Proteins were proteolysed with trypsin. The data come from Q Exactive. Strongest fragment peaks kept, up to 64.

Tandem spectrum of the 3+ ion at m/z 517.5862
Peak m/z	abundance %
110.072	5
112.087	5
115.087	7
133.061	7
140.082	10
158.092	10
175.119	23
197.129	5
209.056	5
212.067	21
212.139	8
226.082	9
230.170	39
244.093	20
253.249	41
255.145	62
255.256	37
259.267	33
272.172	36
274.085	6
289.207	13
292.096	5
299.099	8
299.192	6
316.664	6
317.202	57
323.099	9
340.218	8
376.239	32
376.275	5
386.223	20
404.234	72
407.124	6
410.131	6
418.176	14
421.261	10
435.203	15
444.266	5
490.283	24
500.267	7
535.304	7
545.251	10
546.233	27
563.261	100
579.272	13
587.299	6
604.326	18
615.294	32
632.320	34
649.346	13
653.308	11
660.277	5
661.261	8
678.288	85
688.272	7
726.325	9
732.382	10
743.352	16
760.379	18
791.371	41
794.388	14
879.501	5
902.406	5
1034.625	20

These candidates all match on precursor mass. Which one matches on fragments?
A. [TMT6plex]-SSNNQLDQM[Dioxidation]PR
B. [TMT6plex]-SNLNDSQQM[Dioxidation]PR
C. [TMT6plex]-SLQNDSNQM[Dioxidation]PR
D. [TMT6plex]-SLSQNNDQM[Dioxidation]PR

A, i.e. [TMT6plex]-SSNNQLDQM[Dioxidation]PR.

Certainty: good, 90%
Annotated peaks: imm. R-NH3 112.087, y(1)-NH3 158.092, y(1) 175.119, tag ion 230.170, internal DQ 244.093, y(2)-NH3 255.145, y(2) 272.172, a(1) 289.207, internal QM[Dioxidation] 292.096, b(1) 317.202, a(2) 376.239, b(2)-H2O 386.223, b(2) 404.234, internal DQM[Dioxidation] 407.124, y(3)-NH3 418.176, y(3) 435.203, a(3) 490.283, b(3)-H2O 500.267, y(4)-H2O 545.251, y(4)-NH3 546.233, y(4) 563.261, a(4) 604.326, b(4)-NH3 615.294, b(4) 632.320, y(5)-H2O 660.277, y(5)-NH3 661.261, y(5) 678.288, a(5) 732.382, b(5)-NH3 743.352, b(5) 760.379, y(6) 791.371, y(7)-NH3 902.406